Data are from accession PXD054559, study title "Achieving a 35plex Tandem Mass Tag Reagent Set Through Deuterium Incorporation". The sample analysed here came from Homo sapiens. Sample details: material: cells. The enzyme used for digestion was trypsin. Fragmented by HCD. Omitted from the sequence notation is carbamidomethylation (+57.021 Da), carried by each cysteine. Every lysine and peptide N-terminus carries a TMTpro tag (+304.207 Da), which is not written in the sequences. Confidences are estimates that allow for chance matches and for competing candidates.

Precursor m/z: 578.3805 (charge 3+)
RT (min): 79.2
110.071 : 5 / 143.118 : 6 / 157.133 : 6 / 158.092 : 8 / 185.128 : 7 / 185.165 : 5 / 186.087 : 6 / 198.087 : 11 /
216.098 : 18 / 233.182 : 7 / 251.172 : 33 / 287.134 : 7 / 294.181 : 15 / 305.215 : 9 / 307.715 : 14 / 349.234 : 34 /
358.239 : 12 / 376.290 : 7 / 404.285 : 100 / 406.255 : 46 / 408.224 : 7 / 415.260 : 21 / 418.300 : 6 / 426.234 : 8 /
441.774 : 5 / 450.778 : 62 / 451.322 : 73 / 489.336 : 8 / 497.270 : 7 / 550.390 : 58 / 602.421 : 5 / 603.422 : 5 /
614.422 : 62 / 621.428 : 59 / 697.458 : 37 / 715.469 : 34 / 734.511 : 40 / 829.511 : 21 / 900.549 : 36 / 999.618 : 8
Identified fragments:
y1 451.322
y2 550.390
y3 621.428
y4 734.511
b1 404.285
b3 614.422
b4 715.469
b5 829.511
b6 900.549
b7 999.618
b4-H2O 697.458
a1 376.290
internal LA-CO 157.133
internal NA-CO 158.092
internal LA 185.128
internal NA 186.087
internal TN-H2O 198.087
internal TN 216.098
internal TNA 287.134
internal PLTN 426.234
internal PLTNA 497.270
whole tag 305.215
Ranking:
  VPLTNAVLAVK [0.99]
Modifications: only the fixed ones | Calculated mass: 1732.1108 Da | Mass error: +5.1 ppm | Cleavages seen: 9 of 10 | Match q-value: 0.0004 | From protein: Dynamin-binding protein (DNMBP, Q6XZF7) | Species: Homo sapiens | Neutral mass: 1732.120 Da | Order not fixed by the main ion series: P2-L3